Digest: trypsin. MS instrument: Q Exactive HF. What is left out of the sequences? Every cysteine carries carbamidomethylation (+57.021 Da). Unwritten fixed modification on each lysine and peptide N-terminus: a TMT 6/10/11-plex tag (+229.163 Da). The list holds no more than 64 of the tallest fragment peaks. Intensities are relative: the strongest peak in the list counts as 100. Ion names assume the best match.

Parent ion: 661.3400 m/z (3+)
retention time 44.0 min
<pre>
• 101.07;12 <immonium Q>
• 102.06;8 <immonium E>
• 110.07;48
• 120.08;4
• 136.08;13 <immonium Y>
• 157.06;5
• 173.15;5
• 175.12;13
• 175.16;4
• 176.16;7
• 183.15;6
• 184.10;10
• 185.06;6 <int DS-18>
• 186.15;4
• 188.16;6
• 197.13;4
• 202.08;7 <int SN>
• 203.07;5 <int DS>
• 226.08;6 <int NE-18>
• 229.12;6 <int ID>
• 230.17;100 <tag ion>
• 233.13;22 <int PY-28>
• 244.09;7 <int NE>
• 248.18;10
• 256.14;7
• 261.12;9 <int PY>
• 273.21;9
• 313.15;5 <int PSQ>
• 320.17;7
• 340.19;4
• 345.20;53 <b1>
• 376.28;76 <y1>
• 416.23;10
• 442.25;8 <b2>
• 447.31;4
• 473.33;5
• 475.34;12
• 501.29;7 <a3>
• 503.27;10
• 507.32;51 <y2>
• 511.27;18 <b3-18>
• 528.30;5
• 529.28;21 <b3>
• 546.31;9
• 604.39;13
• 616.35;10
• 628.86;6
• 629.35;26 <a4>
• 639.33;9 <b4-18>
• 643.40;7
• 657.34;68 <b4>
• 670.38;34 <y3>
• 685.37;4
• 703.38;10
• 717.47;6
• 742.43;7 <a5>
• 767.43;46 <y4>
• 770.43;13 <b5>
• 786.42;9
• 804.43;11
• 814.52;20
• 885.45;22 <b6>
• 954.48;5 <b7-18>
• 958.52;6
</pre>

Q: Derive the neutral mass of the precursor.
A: The value is 1980.998 Da, the product of (m/z − 1.00728) and 3.

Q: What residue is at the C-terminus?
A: K, lysine.

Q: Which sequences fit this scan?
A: {"DPSQIDSNEPYMK": 0.99}

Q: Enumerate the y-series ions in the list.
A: y1, y2, y3 and y4.

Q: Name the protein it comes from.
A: Eukaryotic translation initiation factor 3 subunit I (Eif3i, Q9QZD9), residues 129 to 141.

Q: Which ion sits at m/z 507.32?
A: The signal at m/z 507.32 corresponds to y2, namely the last 2 residues (MK), charge 1+.